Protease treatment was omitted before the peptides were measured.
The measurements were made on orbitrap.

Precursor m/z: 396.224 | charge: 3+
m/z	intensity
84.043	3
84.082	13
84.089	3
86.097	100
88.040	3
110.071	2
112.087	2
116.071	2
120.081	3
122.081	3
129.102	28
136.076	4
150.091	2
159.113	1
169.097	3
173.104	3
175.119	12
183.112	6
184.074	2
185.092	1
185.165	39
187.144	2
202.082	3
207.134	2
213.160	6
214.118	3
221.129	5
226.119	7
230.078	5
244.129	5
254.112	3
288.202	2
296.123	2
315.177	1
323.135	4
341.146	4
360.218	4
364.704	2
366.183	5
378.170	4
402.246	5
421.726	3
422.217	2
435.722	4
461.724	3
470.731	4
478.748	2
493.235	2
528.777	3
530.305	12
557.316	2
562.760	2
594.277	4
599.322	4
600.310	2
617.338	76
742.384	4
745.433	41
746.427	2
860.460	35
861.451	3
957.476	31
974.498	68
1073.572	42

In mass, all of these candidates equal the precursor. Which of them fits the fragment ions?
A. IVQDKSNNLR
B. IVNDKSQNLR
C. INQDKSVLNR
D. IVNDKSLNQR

IVNDKSQNLR, option B.

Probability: 99%
What each peak is:
ion	m/z
imm Q-NH3	84.043
imm K-NH3	84.082
imm L/I	86.097
imm D	88.040
imm R-NH3	112.087
y1	175.119
a2	185.165
int(ND-CO)	202.082
b2	213.160
int(VN)	214.118
int(ND)	230.078
int(DK)	244.129
y2	288.202
y6-NH3 2+	364.704
y3	402.246
y7-H2O 2+	421.726
y7-NH3 2+	422.217
y8-H2O 2+	478.748
y9-NH3 2+	528.777
y4	530.305
y5-H2O	599.322
y5-NH3	600.310
y5	617.338
y6	745.433
y7	860.460
y8-NH3	957.476
y8	974.498
y9	1073.572